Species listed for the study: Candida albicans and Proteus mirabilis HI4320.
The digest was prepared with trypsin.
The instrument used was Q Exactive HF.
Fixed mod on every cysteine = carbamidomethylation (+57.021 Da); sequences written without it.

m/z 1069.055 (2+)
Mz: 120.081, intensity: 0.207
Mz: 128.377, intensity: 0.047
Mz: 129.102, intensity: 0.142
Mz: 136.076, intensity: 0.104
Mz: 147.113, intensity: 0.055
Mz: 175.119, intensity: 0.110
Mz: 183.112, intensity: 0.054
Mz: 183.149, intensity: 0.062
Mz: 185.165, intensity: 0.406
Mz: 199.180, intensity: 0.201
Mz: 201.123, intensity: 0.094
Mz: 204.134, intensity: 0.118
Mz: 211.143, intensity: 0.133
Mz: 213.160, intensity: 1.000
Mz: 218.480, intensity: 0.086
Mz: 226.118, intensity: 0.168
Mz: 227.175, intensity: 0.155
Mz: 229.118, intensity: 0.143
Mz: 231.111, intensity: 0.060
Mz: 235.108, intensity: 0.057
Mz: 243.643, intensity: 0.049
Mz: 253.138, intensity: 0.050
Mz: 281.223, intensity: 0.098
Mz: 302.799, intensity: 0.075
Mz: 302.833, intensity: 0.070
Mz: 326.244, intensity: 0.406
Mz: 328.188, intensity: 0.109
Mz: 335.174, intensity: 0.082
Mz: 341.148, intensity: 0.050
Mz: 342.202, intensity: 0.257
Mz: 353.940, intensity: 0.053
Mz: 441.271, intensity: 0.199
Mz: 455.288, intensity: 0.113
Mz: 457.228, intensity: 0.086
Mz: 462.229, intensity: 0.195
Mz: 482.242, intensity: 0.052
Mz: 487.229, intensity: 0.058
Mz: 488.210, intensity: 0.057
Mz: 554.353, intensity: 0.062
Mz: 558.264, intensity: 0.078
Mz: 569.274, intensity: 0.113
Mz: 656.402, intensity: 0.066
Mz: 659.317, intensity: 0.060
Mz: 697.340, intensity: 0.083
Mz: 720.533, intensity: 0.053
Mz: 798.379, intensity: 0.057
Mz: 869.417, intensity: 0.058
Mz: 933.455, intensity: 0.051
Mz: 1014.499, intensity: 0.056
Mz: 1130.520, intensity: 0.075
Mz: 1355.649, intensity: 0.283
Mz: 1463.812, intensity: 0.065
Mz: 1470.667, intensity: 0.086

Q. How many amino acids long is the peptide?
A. Residues: 19.

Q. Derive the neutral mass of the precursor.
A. Taking the proton mass 1.00728 off the m/z and then multiplying by 2 gives 2136.095 Da.

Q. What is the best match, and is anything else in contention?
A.
#1 VLIIDIDPQFNATQSFMGK: 0.99

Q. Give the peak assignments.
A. 147.113 y1, 204.134 y2, 335.174 y3, 482.242 y4, 569.274 y5, 697.340 y6, 798.379 y7, 869.417 y8, 1130.520 y10, 1355.649 y12, 1470.667 y13, 213.160 b2, 326.244 b3, 554.353 b5, 129.102 y1-H2O, 185.165 a2, 199.180 internal-LI-CO, 201.123 internal-ID-CO, 226.118 internal-PQ, 227.175 internal-LI, 229.118 internal-ID, 235.108 internal-SF, 342.202 internal-IID, 455.288 internal-LIID, 457.228 internal-IDID, 487.229 internal-PQFN, 488.210 internal-DPQF, 558.264 internal-PQFNA, 659.317 internal-PQFNAT, 120.081 Imm-F

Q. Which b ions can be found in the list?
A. b2, b3 and b5.

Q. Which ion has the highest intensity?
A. The annotation at m/z 213.160 is b2, which stands for the first 2 residues (VL), charge 1+.

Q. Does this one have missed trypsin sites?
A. The peptide contains none.